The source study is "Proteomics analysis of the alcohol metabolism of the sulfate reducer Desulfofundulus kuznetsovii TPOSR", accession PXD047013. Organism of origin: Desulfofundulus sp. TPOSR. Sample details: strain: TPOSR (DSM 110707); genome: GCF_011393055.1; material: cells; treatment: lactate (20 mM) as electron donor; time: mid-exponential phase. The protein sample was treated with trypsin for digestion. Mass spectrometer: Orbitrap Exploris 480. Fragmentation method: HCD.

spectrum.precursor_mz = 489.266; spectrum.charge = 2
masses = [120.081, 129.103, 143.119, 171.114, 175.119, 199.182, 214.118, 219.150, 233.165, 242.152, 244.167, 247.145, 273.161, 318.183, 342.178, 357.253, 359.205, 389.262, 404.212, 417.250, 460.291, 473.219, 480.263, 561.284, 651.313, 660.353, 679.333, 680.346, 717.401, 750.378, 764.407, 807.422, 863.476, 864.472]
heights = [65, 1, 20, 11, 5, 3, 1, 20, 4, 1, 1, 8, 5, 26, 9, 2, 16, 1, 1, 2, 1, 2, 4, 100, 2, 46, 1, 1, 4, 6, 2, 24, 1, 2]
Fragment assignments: imm(F) 120.081; a2 143.119; b2 171.114; y1 175.119; int(FV-CO) 219.150; int(FV) 247.145; b3 318.183; y3-NH3 342.178; y3 359.205; y7++ 404.212; b4 417.250; y4-NH3 473.219; prec-H2O++ 480.263; y5 561.284; y6 660.353; y7 807.422
Peptide: GLFVAMPSR
Confidence: almost certain, 99%
PTMs: none
Formula: C44H72N12O11S
Explained intensity: 90%
Bonds covered: 5 of 8
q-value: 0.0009
Order taken from the database: G1-L2, A5-M6, P7-S8